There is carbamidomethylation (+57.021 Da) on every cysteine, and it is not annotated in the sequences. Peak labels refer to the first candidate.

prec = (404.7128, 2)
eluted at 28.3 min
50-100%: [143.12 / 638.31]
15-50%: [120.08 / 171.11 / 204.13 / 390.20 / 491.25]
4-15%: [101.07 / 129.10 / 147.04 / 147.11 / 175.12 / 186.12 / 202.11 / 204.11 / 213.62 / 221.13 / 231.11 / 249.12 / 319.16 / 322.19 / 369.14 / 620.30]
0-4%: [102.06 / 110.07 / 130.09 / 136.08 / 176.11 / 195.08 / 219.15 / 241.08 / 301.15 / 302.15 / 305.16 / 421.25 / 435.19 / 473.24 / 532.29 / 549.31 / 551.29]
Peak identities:
| m/z | ion |
|---|---|
| 147.11 | y(1)+ |
| 204.13 | y(2)+ |
| 319.16 | y(3)+ |
| 390.20 | y(4)+ |
| 491.25 | y(5)+ |
| 638.31 | y(6)+ |
| 171.11 | b(2)+ |
| 129.10 | y(1)-H2O+ |
| 130.09 | y(1)-NH3+ |
| 186.12 | y(2)-H2O+ |
| 301.15 | y(3)-H2O+ |
| 473.24 | y(5)-H2O+ |
| 620.30 | y(6)-H2O+ |
| 143.12 | a(2)+ |
| 221.13 | int FT-CO |
| 231.11 | int FT-H2O |
| 249.12 | int FT |
| 435.19 | int FTAD |
| 120.08 | imm. F |
Leading candidate: AVFTADGK
Estimated confidence: firm, 99%
PTMs: none | Elemental formula: C36H57N9O12 | Calculated mass: 807.4127 Da | Bonds covered: 6 of 7 | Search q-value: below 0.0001 | Protein match: Coronin-6 (Coro6, Q920M5) | Protein positions: 225-232 | Taxon: Mus musculus

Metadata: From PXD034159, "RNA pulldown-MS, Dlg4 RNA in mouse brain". Source organism: Mus musculus. Sample details: material: brain lysate; extract: RNA pulldown eluate (biotin elution). The peptides result from digestion with trypsin. Data were collected on Q Exactive HF.